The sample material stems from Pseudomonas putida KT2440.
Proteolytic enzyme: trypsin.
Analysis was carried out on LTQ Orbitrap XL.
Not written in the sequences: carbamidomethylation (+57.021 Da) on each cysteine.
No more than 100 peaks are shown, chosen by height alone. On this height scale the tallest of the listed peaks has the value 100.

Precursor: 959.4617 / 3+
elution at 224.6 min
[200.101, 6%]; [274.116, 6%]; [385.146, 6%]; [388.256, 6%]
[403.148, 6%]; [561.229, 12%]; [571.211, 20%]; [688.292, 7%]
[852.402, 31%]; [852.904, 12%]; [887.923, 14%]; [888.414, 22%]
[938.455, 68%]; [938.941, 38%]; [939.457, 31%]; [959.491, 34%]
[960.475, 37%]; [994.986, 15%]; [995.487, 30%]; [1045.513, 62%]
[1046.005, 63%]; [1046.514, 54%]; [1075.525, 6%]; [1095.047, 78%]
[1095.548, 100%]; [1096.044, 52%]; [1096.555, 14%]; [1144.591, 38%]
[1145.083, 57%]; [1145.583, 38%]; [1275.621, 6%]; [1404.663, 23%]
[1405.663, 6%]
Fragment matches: 388.256 y4; 403.148 b4; 571.211 b5-H2O; 688.292 b6; 852.402 y15²⁺; 852.904 y15²⁺+i; 887.923 y16²⁺; 888.414 b8; 938.455 y17²⁺; 994.986 y18²⁺; 995.487 y18²⁺+i; 1045.513 y19²⁺; 1075.525 y9; 1095.047 y20²⁺; 1095.548 y20²⁺+i; 1096.044 y20²⁺+2i; 1096.555 y20²⁺+3i; 1144.591 y21²⁺; 1145.083 y21²⁺+i; 1145.583 y21²⁺+2i; 1275.621 y11; 1404.663 y12; 1405.663 y12+i
Sequence: ADESWVVTLTAGEIEAEHYQQMGLAK
Match probability: 0.90
Chemical formula: C126H194N32O43S
Calculated monoisotopic mass: 2875.3698 Da
Precursor error: -2.3 ppm
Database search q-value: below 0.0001
From protein: Uncharacterized protein (PP_4941, Q88D86)
Organism: Pseudomonas putida